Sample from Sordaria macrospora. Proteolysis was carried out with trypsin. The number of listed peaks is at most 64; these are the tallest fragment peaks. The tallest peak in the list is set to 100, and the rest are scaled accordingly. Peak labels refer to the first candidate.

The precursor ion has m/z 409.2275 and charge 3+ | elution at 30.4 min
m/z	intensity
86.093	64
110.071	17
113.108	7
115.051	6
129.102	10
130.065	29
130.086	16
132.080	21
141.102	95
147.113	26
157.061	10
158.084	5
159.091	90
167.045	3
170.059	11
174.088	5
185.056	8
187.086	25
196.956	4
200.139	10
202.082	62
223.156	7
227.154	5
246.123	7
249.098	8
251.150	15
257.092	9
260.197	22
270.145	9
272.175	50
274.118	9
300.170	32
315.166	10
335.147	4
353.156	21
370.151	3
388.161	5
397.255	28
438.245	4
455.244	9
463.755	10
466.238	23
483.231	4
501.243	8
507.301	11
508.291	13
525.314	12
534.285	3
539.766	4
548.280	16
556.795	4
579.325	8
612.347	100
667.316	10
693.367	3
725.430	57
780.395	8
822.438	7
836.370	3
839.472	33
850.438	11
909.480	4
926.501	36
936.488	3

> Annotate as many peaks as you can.
147.113,y1 +K
260.197,y2 +I
397.255,y3 +H
525.314,y4 +Q
612.347,y5 +S
725.430,y6 +L
839.472,y7 +N
926.501,y8 +S
463.755,y8++
556.795,y9++ +W
300.170,b2 +LW
501.243,b4 +SN
129.102,y1-H2O
130.086,y1-NH3
507.301,y4-H2O
508.291,y4-NH3
822.438,y7-NH3
909.480,y8-NH3
455.244,y8-NH3++
548.280,y9-NH3++
483.231,b4-H2O
272.175,a2
174.088,internal SN-CO
202.082,internal SN
223.156,internal HI-CO
246.123,internal WS-CO
251.150,internal HI
274.118,internal WS
315.166,internal SNL
335.147,internal SQH-H2O
353.156,internal SQH
370.151,internal WSN-H2O
388.161,internal WSN
466.238,internal LSQH
110.071,imm(H)
159.091,imm(W)

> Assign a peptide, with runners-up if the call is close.
LWSNLSQHIK (confident)

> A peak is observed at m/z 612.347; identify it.
m/z 612.347 is assigned as y5, that is, the last 5 residues (SQHIK), charge 1+.

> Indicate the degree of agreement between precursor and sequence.
With a calculated m/z of 409.2278, the error comes to -0.7 ppm.

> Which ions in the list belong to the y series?
y1, y2, y3, y4, y5, y6, y7, y8 and y9.